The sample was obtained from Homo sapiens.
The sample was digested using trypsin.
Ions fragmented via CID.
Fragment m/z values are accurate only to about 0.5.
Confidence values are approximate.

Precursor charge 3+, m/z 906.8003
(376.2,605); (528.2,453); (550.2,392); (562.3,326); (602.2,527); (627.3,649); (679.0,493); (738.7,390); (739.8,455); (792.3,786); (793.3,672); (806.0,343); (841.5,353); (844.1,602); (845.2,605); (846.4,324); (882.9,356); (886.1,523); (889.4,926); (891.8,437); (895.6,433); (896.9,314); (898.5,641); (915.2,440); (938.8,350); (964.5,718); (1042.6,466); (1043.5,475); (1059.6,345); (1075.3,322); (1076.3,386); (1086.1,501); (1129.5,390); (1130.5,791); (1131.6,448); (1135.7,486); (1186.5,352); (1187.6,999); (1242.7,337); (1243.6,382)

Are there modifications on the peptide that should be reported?
Yes. Modification(s): a TMT 6/10/11-plex tag on the N-terminus, carbamidomethylation on C7 and carbamidomethylation on C8.

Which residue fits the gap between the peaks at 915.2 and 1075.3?
The gap comes to 160.1. The residue that fits is cysteine (C) with carbamidomethylation, residue mass 160.0.

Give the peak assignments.
ion	m/z
y6	792.3
b5	844.1
b3	602.2
y8	1042.6
b6	915.2
y4	550.2
y9	1129.5
b10++	738.7
y10	1242.7
b7	1075.3

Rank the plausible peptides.
1) [TMT6plex]-QEDLEAC[Carbamidomethyl]C[Carbamidomethyl]QLLSHILEVLYR (prob. 99%)

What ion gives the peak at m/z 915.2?
The m/z 915.2 peak is b6, meaning the first 6 residues (QEDLEA), charge 1+.

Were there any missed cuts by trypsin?
Zero.

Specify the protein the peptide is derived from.
Dedicator of cytokinesis protein 1 (DOCK1, Q14185), residues 874 to 893.